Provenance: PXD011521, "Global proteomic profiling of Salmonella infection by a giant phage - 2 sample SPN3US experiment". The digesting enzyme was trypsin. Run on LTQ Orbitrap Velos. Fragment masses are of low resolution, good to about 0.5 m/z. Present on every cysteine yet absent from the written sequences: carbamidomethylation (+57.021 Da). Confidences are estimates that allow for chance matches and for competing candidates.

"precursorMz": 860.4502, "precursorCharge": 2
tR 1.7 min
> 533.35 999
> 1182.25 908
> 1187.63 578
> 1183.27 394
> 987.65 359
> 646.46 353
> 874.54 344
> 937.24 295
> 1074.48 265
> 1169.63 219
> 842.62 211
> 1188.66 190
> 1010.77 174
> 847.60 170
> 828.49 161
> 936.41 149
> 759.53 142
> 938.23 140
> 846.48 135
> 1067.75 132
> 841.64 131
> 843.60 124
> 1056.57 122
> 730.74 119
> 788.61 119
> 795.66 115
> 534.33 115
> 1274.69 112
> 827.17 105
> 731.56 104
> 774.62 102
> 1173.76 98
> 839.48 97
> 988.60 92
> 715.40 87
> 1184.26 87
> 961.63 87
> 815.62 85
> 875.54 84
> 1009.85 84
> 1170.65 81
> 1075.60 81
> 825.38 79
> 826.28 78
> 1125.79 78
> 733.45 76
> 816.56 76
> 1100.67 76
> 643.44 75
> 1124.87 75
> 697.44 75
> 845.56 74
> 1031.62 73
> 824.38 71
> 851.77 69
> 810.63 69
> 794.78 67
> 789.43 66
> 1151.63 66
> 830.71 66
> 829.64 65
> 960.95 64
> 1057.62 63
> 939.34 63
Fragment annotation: 533.35 (y5 or b5); 1187.63 (y11 or b11); 987.65 (y9); 646.46 (y6); 874.54 (y8); 1074.48 (b10); 1169.63 (b11-H2O or y11-H2O); 828.49 (b8-H2O); 759.53 (y7); 846.48 (b8); 1056.57 (b10-H2O); 1274.69 (y12); 988.60 (y9 isotope); 715.40 (b7-H2O); 961.63 (b9); 875.54 (y8 isotope); 1075.60 (b10 isotope); 733.45 (b7); 1100.67 (y10); 829.64 (b8-H2O isotope)
Possible peptides:
1. TSAWSSLLDIIPSMAK	confident, 99%
Chemical formula: C77H126N18O24S | Error: -3.2 ppm | Matched intensity: 44% | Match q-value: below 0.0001 | Observed mass: 1718.886 Da